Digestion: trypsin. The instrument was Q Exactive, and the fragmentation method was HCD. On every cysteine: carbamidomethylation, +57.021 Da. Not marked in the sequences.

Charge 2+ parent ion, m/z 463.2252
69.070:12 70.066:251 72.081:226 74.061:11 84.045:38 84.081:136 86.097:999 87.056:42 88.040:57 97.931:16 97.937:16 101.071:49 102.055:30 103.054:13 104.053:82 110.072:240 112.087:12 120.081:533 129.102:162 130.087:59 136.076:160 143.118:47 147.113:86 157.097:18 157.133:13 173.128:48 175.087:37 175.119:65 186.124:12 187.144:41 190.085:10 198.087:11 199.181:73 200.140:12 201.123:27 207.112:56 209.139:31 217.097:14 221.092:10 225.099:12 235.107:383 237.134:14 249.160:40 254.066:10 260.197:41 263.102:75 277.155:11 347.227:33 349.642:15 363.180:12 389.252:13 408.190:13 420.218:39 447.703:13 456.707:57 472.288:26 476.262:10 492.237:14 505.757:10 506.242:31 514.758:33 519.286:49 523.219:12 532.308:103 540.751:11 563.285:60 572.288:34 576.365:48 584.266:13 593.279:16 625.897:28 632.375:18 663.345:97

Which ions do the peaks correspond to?
immonium L/I 86.097; immonium F 120.081; a2 235.107; y1-H2O 129.102; immonium K-NH3 84.081; y5 532.308; y6 663.345; y1 147.113; immonium M 104.053; b2 263.102; y1-NH3 130.087; a1 88.040; immonium Q 101.071; int. SI-CO 173.128; y2 260.197; immonium Q-NH3 84.045; y3 347.227; int. SI 201.123

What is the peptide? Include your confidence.
DFMGQSIK (confidence 95%)

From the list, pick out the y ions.
y1, y2, y3, y5 and y6.

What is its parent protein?
Uncharacterized protein (NEMVEDRAFT_v1g237806, A7RF99), residues 292 to 299.

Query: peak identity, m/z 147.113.
Assignment for m/z 147.113: y1, i.e. the last residue (K), charge 1+.